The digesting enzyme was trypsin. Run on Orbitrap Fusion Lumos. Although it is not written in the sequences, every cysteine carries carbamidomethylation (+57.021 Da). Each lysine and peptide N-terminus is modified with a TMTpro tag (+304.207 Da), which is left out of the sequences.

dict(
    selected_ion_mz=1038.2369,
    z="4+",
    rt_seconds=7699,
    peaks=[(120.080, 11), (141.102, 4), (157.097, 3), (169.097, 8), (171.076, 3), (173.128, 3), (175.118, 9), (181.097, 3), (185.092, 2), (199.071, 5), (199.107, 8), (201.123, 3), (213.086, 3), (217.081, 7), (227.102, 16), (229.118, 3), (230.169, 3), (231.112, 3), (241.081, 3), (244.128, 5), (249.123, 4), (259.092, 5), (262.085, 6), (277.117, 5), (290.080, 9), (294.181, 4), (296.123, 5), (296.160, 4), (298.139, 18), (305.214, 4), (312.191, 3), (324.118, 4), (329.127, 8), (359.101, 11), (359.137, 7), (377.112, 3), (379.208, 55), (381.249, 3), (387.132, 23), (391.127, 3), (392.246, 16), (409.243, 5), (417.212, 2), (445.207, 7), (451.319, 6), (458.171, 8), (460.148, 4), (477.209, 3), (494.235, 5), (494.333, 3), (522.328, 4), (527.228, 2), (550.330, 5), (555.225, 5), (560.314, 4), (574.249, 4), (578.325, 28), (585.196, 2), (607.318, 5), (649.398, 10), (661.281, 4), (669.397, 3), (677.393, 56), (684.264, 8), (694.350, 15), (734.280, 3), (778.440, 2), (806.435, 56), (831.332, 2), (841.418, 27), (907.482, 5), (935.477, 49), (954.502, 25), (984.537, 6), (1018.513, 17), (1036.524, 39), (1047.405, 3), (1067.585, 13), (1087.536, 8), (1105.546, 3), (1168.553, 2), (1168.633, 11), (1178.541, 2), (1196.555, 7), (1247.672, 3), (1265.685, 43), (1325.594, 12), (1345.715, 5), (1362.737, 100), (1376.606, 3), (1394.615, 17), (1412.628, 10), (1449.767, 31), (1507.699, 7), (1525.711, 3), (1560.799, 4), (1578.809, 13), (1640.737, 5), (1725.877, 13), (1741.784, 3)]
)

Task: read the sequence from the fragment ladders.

Precursor m/z 1038.2369, charge 4+, neutral mass 4148.918 Da.

y series, C-terminal residue first, counted from water plus a proton (19.018):
y1 175.118: +156.100 = R
y3 379.208: +204.090 = perhaps F + G (order unknown)
y4 494.235: +115.027 = D
y5 607.318: +113.083 = L/I
y6 694.350: +87.032 = S
y7 841.418: +147.068 = F
y8 954.502: +113.084 = L/I
y9 1067.585: +113.083 = L/I
y10 1168.633: +101.048 = T
y11 1265.685: +97.052 = P
y12 1362.737: +97.052 = P
y13 1449.767: +87.030 = S
y14 1578.809: +129.042 = E
y15 1725.877: +147.068 = F
From the last y ion to the whole peptide (MH+): 2424.05 = a stretch of undetermined residues

The b ions, taken from the N-terminus, build up from a proton (1.007):
b1 392.246: +391.239 = S with the terminal +304.21
b2 578.325: +186.079 = W
b3 677.393: +99.068 = V
b4 806.435: +129.042 = E
b5 935.477: +129.042 = E
b6 1036.524: +101.047 = T
b7 1196.555: +160.031 = C(+57.02)
b8 1325.594: +129.039 = E
b9 1412.628: +87.034 = S
b10 1525.711: +113.083 = L/I
b11 1640.737: +115.026 = D
b12 1741.784: +101.047 = T

Between the cleavages of b 1741.784 and y 1725.877, by the precursor mass: 683.27 = a stretch of undetermined residues

Putting the steps together: SWVEETCESLDT[683.27 Da]FESPPTLLFSLD[204.090 Da]R. This is not a full sequence. L is written for L/I.

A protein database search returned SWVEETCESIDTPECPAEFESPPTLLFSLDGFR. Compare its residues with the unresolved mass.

PEC(+57.02)PAE weighs 683.258, for the gap of 683.27.
GF weighs 204.090, for the gap of 204.090.
The peptide's calculated mass is 4148.920 Da.

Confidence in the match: 99%
Fragment annotation: 175.118: y1 +R, 379.208: y3 +GF, 494.235: y4 +D, 607.318: y5 +L, 694.350: y6 +S, 841.418: y7 +F, 954.502: y8 +L, 1067.585: y9 +L, 1168.633: y10 +T, 1265.685: y11 +P, 1362.737: y12 +P, 1449.767: y13 +S, 1578.809: y14 +E, 1725.877: y15 +F, 392.246: b1 +S, 578.325: b2 +W, 677.393: b3 +V, 806.435: b4 +E, 935.477: b5 +E, 1036.524: b6 +T, 1196.555: b7 +C, 1325.594: b8 +E, 1412.628: b9 +S, 1525.711: b10 +I, 1640.737: b11 +D, 1741.784: b12 +T, 477.209: y4-NH3, 1247.672: y11-H2O, 1345.715: y12-NH3, 1560.799: y14-H2O, 560.314: b2-H2O, 1018.513: b6-H2O, 1178.541: b7-H2O, 1394.615: b9-H2O, 1507.699: b10-H2O, 550.330: a2, 649.398: a3, 778.440: a4, 907.482: a5, 1168.553: a7, 141.102: int. PA-CO, 157.097: int. SP-CO, 169.097: int. PA, 173.128: int. SI-CO, 181.097: int. TP-H2O, 185.092: int. SP, 199.071: int. ES-H2O, 199.107: int. TP, 201.123: int. SI, 217.081: int. ES, 227.102: int. PE, 229.118: int. VE, 241.081: int. EE-H2O, 249.123: int. EF-CO, 259.092: int. EE, 262.085: int. TC, 277.117: int. EF, 290.080: int. CE, 294.181: int. PTL-H2O, 296.160: int. PPT, 298.139: int. PAE, 312.191: int. PTL, 329.127: int. CPA, 359.101: int. CES-H2O, 377.112: int. CES, 387.132: int. PEC, 391.127: int. ETC, 409.243: int. PPTL, 445.207: int. PAEF, 458.171: int. ECPA, 522.328: int. PPTLL, 555.225: int. PECPA, 574.249: int. PAEFE, 661.281: int. PAEFES, 669.397: int. PPTLLF, 684.264: int. PECPAE, 120.080: imm F, 305.214: whole tag